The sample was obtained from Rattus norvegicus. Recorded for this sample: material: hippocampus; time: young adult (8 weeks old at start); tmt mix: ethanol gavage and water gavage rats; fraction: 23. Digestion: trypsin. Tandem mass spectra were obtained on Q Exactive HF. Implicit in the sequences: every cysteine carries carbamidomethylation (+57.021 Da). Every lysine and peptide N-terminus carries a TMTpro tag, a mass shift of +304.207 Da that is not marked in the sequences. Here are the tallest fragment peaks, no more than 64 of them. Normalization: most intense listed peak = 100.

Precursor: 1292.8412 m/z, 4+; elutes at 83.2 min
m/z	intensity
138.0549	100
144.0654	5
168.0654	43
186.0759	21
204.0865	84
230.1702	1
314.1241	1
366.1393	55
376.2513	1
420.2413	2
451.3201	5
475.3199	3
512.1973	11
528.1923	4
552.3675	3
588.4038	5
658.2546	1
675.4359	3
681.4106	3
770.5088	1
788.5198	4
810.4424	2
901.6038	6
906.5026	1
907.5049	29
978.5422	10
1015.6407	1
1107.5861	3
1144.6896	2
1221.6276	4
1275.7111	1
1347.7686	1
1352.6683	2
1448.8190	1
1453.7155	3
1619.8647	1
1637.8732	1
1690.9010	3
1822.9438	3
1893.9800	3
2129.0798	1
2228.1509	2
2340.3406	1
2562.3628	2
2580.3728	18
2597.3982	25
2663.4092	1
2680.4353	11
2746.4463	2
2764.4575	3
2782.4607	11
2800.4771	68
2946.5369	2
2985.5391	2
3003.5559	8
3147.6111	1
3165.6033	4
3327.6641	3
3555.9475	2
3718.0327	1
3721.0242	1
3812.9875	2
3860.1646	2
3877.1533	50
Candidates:
1) AVISLLNETMNEAPEETK plus an N-glycan near 2571 Da; its composition is open (prob. 90%)
Fragment matches:
138.0549	100	HexNAc fragment
144.0654	5	HexNAc fragment
168.0654	43	HexNAc-2H2O
186.0759	21	HexNAc-H2O
204.0865	84	HexNAc
230.1702	1	n/a
314.1241	1	n/a
366.1393	55	HexHexNAc
376.2513	1	b1
420.2413	2	n/a
451.3201	5	y1
475.3199	3	b2
512.1973	11	HexHexNAcFuc
528.1923	4	Hex2HexNAc
552.3675	3	y2
588.4038	5	b3
658.2546	1	n/a
675.4359	3	b4
681.4106	3	y3
770.5088	1	b5-H2O
788.5198	4	b5
810.4424	2	n/a
901.6038	6	b6
906.5026	1	n/a
907.5049	29	y5
978.5422	10	y6
1015.6407	1	b7
1107.5861	3	y7
1144.6896	2	b8
1221.6276	4	y8
1275.7111	1	n/a
1347.7686	1	n/a
1352.6683	2	y9
1448.8190	1	n/a
1453.7155	3	y10
1619.8647	1	b12
1637.8732	1	n/a
1690.9010	3	b13
1822.9438	3	n/a
1893.9800	3	n/a
2129.0798	1	b17-H2O
2228.1509	2	n/a
2340.3406	1	n/a
2562.3628	2	n/a
2580.3728	18	n/a
2597.3982	25	Y0
2663.4092	1	n/a
2680.4353	11	n/a
2746.4463	2	n/a
2764.4575	3	n/a
2782.4607	11	n/a
2800.4771	68	Y1
2946.5369	2	Y1+Fuc
2985.5391	2	n/a
3003.5559	8	Y2
3147.6111	1	n/a
3165.6033	4	Y3
3327.6641	3	Y4
3555.9475	2	n/a
3718.0327	1	n/a
3721.0242	1	n/a
3812.9875	2	n/a
3860.1646	2	n/a
3877.1533	50	n/a